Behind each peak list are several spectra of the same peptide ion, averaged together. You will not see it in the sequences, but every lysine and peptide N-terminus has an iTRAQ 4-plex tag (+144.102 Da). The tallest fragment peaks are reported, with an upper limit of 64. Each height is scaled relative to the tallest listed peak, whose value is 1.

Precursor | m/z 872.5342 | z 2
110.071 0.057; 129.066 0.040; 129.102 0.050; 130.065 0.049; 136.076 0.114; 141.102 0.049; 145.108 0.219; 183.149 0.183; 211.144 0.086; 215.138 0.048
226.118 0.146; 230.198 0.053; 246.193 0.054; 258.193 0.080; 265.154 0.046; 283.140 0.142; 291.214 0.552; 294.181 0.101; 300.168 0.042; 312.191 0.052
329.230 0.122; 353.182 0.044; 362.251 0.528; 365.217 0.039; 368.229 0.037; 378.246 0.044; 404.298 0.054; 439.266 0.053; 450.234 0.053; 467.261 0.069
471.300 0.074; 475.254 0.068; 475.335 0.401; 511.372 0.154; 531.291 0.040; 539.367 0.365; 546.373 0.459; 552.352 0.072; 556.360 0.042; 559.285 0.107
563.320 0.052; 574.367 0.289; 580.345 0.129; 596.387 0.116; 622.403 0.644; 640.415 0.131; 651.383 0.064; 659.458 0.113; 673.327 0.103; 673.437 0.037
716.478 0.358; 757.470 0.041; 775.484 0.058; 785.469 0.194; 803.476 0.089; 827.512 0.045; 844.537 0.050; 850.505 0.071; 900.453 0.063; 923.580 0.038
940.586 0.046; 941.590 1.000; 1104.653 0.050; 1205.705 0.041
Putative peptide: LAPITYPQGLALAK
Probability: 0.99
Modified residues: only the fixed ones; Formula: C77[13C]6H138N18[15N]2O20; Backbone bonds with an ion: 12 of 13; Order not fixed by the main ion series: P3-I4
Fragment matches:
110.071 0.057 (n/a); 129.066 0.040 (n/a); 129.102 0.050 (n/a); 130.065 0.049 (n/a); 136.076 0.114 (imm Y); 141.102 0.049 (n/a); 145.108 0.219 (tag ion); 183.149 0.183 (int PI-CO); 211.144 0.086 (int PI); 215.138 0.048 (int IT)
226.118 0.146 (int PQ); 230.198 0.053 (a1); 246.193 0.054 (n/a); 258.193 0.080 (b1); 265.154 0.046 (n/a); 283.140 0.142 (int PQG); 291.214 0.552 (y1); 294.181 0.101 (int PIT-H2O); 300.168 0.042 (n/a); 312.191 0.052 (int PIT)
329.230 0.122 (b2); 353.182 0.044 (n/a); 362.251 0.528 (y2); 365.217 0.039 (n/a); 368.229 0.037 (n/a); 378.246 0.044 (n/a); 404.298 0.054 (n/a); 439.266 0.053 (n/a); 450.234 0.053 (n/a); 467.261 0.069 (int PQGLA)
471.300 0.074 (y8++); 475.254 0.068 (int PITY); 475.335 0.401 (y3); 511.372 0.154 (a4); 531.291 0.040 (n/a); 539.367 0.365 (b4); 546.373 0.459 (y4); 552.352 0.072 (n/a); 556.360 0.042 (n/a); 559.285 0.107 (n/a)
563.320 0.052 (n/a); 574.367 0.289 (n/a); 580.345 0.129 (int PQGLAL); 596.387 0.116 (n/a); 622.403 0.644 (b5-H2O); 640.415 0.131 (b5); 651.383 0.064 (y11-NH3++); 659.458 0.113 (y5); 673.327 0.103 (n/a); 673.437 0.037 (n/a)
716.478 0.358 (y6); 757.470 0.041 (n/a); 775.484 0.058 (a6); 785.469 0.194 (b6-H2O); 803.476 0.089 (b6); 827.512 0.045 (y7-NH3); 844.537 0.050 (y7); 850.505 0.071 (n/a); 900.453 0.063 (n/a); 923.580 0.038 (n/a)
940.586 0.046 (n/a); 941.590 1.000 (y8); 1104.653 0.050 (y9); 1205.705 0.041 (y10)

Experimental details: Organism(s): Plasmodium falciparum. Ion dissociation was performed by HCD.